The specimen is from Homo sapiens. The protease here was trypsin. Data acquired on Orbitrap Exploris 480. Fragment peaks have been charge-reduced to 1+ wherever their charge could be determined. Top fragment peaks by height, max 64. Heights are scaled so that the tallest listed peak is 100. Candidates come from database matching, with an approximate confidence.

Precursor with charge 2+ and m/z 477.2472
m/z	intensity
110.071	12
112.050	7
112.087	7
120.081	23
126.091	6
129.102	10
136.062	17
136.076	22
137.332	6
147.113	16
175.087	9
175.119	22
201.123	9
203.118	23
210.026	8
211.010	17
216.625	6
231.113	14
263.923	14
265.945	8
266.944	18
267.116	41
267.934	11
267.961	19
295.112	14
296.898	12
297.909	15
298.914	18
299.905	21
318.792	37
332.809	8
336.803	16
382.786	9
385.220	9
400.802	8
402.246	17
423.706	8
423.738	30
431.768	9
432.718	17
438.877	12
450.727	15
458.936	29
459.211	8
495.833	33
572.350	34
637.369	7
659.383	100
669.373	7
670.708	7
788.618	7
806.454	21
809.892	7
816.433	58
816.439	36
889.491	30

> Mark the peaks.
immonium R-NH3 112.087
immonium F 120.081
y1-H2O 129.102
y1 147.113
b2-CH4SO 231.113
a2 267.116
b2 295.112
int(RLD) 385.220
y5 659.383
y6 806.454

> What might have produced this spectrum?
  M(+15.99)FQRLDK (90%)

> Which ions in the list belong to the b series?
b2.

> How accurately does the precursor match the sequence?
The calculated m/z comes out at 477.2473, for an error of -0.2 ppm.